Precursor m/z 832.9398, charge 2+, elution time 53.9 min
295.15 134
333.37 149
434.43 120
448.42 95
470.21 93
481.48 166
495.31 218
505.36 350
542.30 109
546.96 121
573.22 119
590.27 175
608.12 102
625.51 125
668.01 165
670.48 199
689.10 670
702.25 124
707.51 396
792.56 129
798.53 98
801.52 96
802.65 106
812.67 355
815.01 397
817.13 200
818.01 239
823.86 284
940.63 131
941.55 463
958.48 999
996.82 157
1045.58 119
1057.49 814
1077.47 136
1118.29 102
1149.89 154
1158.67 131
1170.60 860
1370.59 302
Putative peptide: FM[Oxidation]SILVQPLDATWK
Chance of being right: 99%
PTMs: oxidation on M2
Monoisotopic mass: 1663.8644 Da
Bonds covered: 8 of 13
Measured neutral mass: 1663.865 Da
Residues whose order the peaks leave open: F1-M2, S3-I4, Q7-L9, W13-K14
Labelled peaks: 295.15 (b2); 333.37 (y2); 434.43 (y3); 495.31 (b4); 505.36 (y4); 590.27 (b5-H2O); 608.12 (b5); 707.51 (b6); 823.86 (precursor-H2O++); 941.55 (y8-NH3); 958.48 (y8); 1045.58 (b9); 1057.49 (y9); 1170.60 (y10); 1370.59 (y12)

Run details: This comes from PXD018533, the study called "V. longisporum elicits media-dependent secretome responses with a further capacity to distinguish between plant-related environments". The sample is from Verticillium longisporum. Sample conditions: strain: Vl43; material: culture supernatant (exoproteome); medium: simulated xylem medium; time: 4 days in test medium after 4 days pre-culture. Digestion was done with trypsin. How were the spectra acquired? On LTQ Orbitrap Velos, using CID. Low-resolution MS/MS; allow 0.5 m/z on fragment masses.